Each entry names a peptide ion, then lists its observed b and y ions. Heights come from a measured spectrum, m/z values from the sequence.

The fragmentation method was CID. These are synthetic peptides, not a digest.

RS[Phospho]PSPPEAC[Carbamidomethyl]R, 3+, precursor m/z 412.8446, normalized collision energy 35
pico 175.119 intens. 40 (y_1)
pico 254.599 intens. 40 (b_4++)
pico 303.126 intens. 60 (b_5++)
pico 316.645 intens. 80 (y_5++)
pico 324.107 intens. 30 (b_2)
pico 335.150 intens. 80 (y_2)
pico 351.652 intens. 50 (b_6++)
pico 365.171 intens. 1000 (y_6++)
pico 406.187 intens. 250 (y_3)
pico 451.692 intens. 20 (b_8++)
pico 457.213 intens. 20 (y_8++)
pico 508.192 intens. 250 (b_4)
pico 531.707 intens. 20 (b_9++)
pico 535.229 intens. 70 (y_4)
pico 540.713 intens. 10 (y_9++)
pico 605.244 intens. 30 (b_5)
pico 632.282 intens. 180 (y_5)

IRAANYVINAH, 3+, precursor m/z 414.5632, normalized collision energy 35
pico 227.114 intens. 70 (y_2)
pico 263.658 intens. 10 (b_5++)
pico 277.158 intens. 110 (y_5++)
pico 341.157 intens. 100 (y_3)
pico 345.190 intens. 160 (b_6++)
pico 358.690 intens. 60 (y_6++)
pico 394.724 intens. 540 (b_7++)
pico 451.266 intens. 70 (b_8++)
pico 454.241 intens. 1000 (y_4)
pico 486.749 intens. 20 (y_9++)
pico 508.288 intens. 30 (b_9++)
pico 526.310 intens. 40 (b_5)
pico 553.309 intens. 130 (y_5)
pico 564.799 intens. 40 (y_10++)
pico 689.373 intens. 320 (b_6)
pico 788.441 intens. 50 (b_7)

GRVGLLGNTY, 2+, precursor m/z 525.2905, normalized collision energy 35
pico 182.081 intens. 170 (y_1)
pico 214.130 intens. 80 (b_2)
pico 283.129 intens. 250 (y_2)
pico 313.198 intens. 50 (b_3)
pico 370.220 intens. 50 (b_4)
pico 384.230 intens. 20 (b_8++)
pico 397.172 intens. 40 (y_3)
pico 434.754 intens. 1000 (b_9++)
pico 454.193 intens. 120 (y_4)
pico 483.304 intens. 360 (b_5)
pico 567.277 intens. 210 (y_5)
pico 596.388 intens. 840 (b_6)
pico 653.409 intens. 210 (b_7)
pico 680.361 intens. 30 (y_6)
pico 737.383 intens. 30 (y_7)
pico 767.452 intens. 400 (b_8)
pico 836.451 intens. 120 (y_8)
pico 868.500 intens. 500 (b_9)

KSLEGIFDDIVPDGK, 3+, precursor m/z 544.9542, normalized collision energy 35
pico 204.134 intens. 40 (y_2)
pico 208.611 intens. 30 (y_4++)
pico 229.634 intens. 10 (b_4++)
pico 258.145 intens. 40 (y_5++)
pico 314.687 intens. 60 (y_6++)
pico 319.161 intens. 20 (y_3)
pico 329.218 intens. 20 (b_3)
pico 372.200 intens. 50 (y_7++)
pico 388.221 intens. 40 (b_7++)
pico 416.214 intens. 1000 (y_4)
pico 429.714 intens. 80 (y_8++)
pico 445.735 intens. 110 (b_8++)
pico 458.261 intens. 60 (b_4)
pico 503.248 intens. 530 (y_9++)
pico 515.282 intens. 980 (y_5)
pico 559.790 intens. 480 (y_10++)
pico 588.301 intens. 20 (y_11++)
pico 609.324 intens. 970 (b_11++)
pico 628.366 intens. 420 (y_6)
pico 652.822 intens. 10 (y_12++)
pico 657.851 intens. 20 (b_12++)
pico 709.364 intens. 10 (y_13++)
pico 715.364 intens. 60 (b_13++)
pico 743.393 intens. 90 (y_7)
pico 752.880 intens. 20 (y_14++)
pico 775.435 intens. 100 (b_7)
pico 858.420 intens. 70 (y_8)
pico 890.462 intens. 50 (b_8)
pico 1005.489 intens. 210 (y_9)
pico 1118.573 intens. 90 (y_10)
pico 1217.641 intens. 10 (b_11)

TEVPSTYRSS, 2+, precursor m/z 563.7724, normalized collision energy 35
pico 231.098 intens. 440 (b_2)
pico 330.166 intens. 350 (b_3)
pico 349.183 intens. 10 (y_3)
pico 399.193 intens. 130 (y_7++)
pico 448.727 intens. 180 (y_8++)
pico 511.251 intens. 30 (b_9++)
pico 512.246 intens. 40 (y_4)
pico 513.249 intens. 20 (y_9++)
pico 514.251 intens. 20 (b_5)
pico 613.294 intens. 20 (y_5)
pico 615.298 intens. 10 (b_6)
pico 700.326 intens. 20 (y_6)
pico 778.362 intens. 10 (b_7)
pico 797.379 intens. 1000 (y_7)
pico 896.447 intens. 150 (y_8)
pico 934.463 intens. 10 (b_8)

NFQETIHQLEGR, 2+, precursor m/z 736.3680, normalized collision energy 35
pico 232.140 intens. 320 (y_2)
pico 262.119 intens. 70 (b_2)
pico 361.183 intens. 290 (y_3)
pico 370.196 intens. 40 (y_6++)
pico 390.177 intens. 200 (b_3)
pico 474.267 intens. 490 (y_4)
pico 477.262 intens. 60 (y_8++)
pico 499.738 intens. 70 (b_8++)
pico 519.220 intens. 170 (b_4)
pico 541.783 intens. 50 (y_9++)
pico 602.326 intens. 1000 (y_5)
pico 605.812 intens. 420 (y_10++)
pico 620.267 intens. 140 (b_5)
pico 649.312 intens. 10 (b_11++)
pico 679.347 intens. 550 (y_11++)
pico 739.385 intens. 120 (y_6)
pico 852.469 intens. 620 (y_7)
pico 870.410 intens. 390 (b_7)
pico 953.516 intens. 930 (y_8)
pico 998.469 intens. 340 (b_8)
pico 1082.559 intens. 780 (y_9)
pico 1111.553 intens. 230 (b_9)
pico 1210.617 intens. 360 (y_10)
pico 1240.596 intens. 460 (b_10)
pico 1297.617 intens. 50 (b_11)

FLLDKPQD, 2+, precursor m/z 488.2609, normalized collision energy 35
pico 261.160 intens. 420 (b_2)
pico 262.103 intens. 60 (y_2)
pico 357.713 intens. 10 (b_6++)
pico 358.185 intens. 20 (y_6++)
pico 359.156 intens. 40 (y_3)
pico 374.244 intens. 70 (b_3)
pico 414.727 intens. 20 (y_7++)
pico 421.742 intens. 70 (b_7++)
pico 602.278 intens. 240 (y_5)
pico 714.419 intens. 10 (b_6)
pico 715.362 intens. 1000 (y_6)
pico 828.446 intens. 20 (y_7)
pico 842.477 intens. 20 (b_7)